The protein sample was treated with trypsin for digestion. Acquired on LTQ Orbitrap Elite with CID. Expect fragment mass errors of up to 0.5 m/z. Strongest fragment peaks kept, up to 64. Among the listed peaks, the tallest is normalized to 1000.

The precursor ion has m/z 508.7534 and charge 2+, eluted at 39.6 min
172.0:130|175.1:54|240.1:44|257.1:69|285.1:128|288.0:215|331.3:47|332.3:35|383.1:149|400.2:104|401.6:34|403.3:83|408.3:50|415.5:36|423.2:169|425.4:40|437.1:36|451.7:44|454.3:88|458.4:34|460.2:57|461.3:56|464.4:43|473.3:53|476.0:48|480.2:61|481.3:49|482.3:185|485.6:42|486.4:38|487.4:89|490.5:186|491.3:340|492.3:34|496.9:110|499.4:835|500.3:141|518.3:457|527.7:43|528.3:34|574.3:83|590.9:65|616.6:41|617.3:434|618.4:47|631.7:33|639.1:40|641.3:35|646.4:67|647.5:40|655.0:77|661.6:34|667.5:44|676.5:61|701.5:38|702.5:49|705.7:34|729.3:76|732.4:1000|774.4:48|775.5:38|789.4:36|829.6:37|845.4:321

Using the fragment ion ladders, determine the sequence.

The neutral mass of the precursor (m/z 508.7534, 2+) is 1015.492 Da.

For the y series, read from the C-terminus and start from water plus a proton (19.018):
y1 175.1: +156.1 = R
y3 403.3: +228.2 = a gap that could be D + L/I, or E + V, or M + P, or N + N
y4 518.3: +115.0 = D
y5 617.3: +99.0 = V
y6 732.4: +115.1 = D
y7 845.4: +113.0 = L/I
MH+ exceeds the last y ion by 171.1, corresponding to a gap that could be G + N

Series: b; read from: N-terminus; start: a proton (1.007):
b2 172.0: +171.0 = a gap that could be G + N
b3 285.1: +113.1 = L/I
b4 400.2: +115.1 = D
b? 729.3: +329.1 = residues not identified by this step
Difference between MH+ less water and the last b ion: 269.2 = a gap that could be L/I + R

Given the precursor mass, the b ion at 729.3 and the y ion at 403.3 break bonds that are 115.1 apart: D
Given the precursor mass, the b ion at 729.3 and the y ion at 175.1 break bonds that are 113.1 apart: L/I

These singly charged ions give only part of the sequence: <171.0>LDVDDLR. Read L as L or I.

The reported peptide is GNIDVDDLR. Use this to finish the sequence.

- GN: calculated 171.064, observed 171.0
The whole peptide comes to 1015.493 Da, against 1015.492 measured.

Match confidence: 99%
Explained peaks: b2 = 172.0, y1 = 175.1, a3 = 257.1, b3 = 285.1, b4-NH3 = 383.1, b4 = 400.2, y3 = 403.3, y7++ = 423.2, b5-NH3 = 482.3, y4 = 518.3, y5 = 617.3, y5 M+1 = 618.4, b7 = 729.3, y6 = 732.4, y7 = 845.4